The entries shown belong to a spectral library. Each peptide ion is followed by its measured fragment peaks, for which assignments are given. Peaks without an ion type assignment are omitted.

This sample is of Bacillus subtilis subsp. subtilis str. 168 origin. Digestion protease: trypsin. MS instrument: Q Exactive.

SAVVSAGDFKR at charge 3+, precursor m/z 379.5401
120.081:0.05 immonium F
131.081:1.00 a2
158.092:0.09 y1-17
159.076:0.37 b2
175.119:0.31 y1
240.134:0.05 b3-18
258.145:0.11 b3
311.669:0.04 y5^2
347.184:0.06 y6^2
440.236:0.05 y8^2
450.280:0.14 y3
622.329:0.32 y5
693.367:0.22 y6
780.400:0.85 y7
Match confidence: secure

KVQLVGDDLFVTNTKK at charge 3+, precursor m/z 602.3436
120.081:1.00 immonium F
129.103:0.41 y1-18
130.087:0.03 y1-17
147.113:0.05 y1
173.056:0.02 int GD
201.124:0.05 int VT
212.139:0.07 int TK-18
214.157:0.02 int QL-28
216.098:0.06 int TN
219.149:0.11 int FV-28
228.134:0.05 int VQ
228.172:0.01 b2
230.150:0.07 int TK
231.060:0.01 int DD
242.151:0.04 int QL
247.145:0.02 int FV
261.160:0.02 int LF
275.209:0.06 y2
288.083:0.08 int GDD
299.136:0.02 int TNT-18
317.148:0.04 int TNT
341.221:0.06 int VQL
356.229:0.04 b3
376.255:0.05 y3
387.151:0.04 int VGDD
401.168:0.02 int GDDL
416.215:0.02 int VTNT
419.249:0.02 y7^2
469.313:0.08 b4
473.270:0.02 y4-17
490.300:0.09 y4
540.385:0.02 a5
568.385:0.13 b5
573.336:0.02 y5-18
574.323:0.03 y5-17
591.348:0.45 y5
672.405:0.02 y6-18
673.396:0.02 y6-17
690.417:0.42 y6
740.433:0.02 b7
820.463:0.02 y7-17
837.481:0.38 y7
855.458:0.50 b8
968.544:0.30 b9
1115.611:0.07 b10
1237.647:0.04 y11
Match confidence: secure

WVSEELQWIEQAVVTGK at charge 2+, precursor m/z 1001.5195
102.055:0.29 immonium E
129.102:1.00 y1-18
159.092:0.91 immonium W
204.135:0.27 y2
258.161:0.55 a2
286.155:0.34 b2
305.182:0.71 y3
404.251:0.48 y4
702.416:0.49 y7
831.459:0.30 y8
944.540:0.61 y9
1258.671:0.30 y11
Match confidence: secure

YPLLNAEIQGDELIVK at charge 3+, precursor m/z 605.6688
101.071:0.43 immonium Q
102.055:0.45 immonium E
129.102:0.43 y1-18
130.087:0.33 y1-17
136.076:0.30 immonium Y
147.113:0.61 y1
246.182:0.54 y2
302.098:0.29 int GDE
324.226:0.15 int PLL
359.262:0.19 y3
374.209:0.13 b3
415.183:0.28 int GDEL
487.290:0.10 b4
672.372:0.23 b6
773.436:1.00 y7
784.384:0.11 b7-17
801.413:0.65 b7
884.472:0.32 y8-17
901.497:0.20 y8
914.499:0.17 b8
Match confidence: secure